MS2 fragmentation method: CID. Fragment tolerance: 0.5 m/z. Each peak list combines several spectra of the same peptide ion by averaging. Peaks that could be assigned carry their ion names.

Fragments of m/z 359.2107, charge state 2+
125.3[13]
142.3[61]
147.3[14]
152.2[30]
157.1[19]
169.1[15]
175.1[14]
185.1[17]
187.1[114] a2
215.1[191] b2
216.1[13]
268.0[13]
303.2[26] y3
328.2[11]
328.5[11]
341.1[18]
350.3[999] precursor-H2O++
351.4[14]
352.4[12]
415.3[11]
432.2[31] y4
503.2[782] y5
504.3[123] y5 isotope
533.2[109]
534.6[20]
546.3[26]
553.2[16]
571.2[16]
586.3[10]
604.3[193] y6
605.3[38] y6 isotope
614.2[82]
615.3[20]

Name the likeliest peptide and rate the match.
LTAEGVK
ID confidence: 98%

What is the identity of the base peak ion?
m/z 350.3 is precursor-H2O++: the whole peptide after loss of water.

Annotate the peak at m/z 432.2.
At m/z 432.2 the ion is y4, which denotes the last 4 residues (EGVK), charge 1+.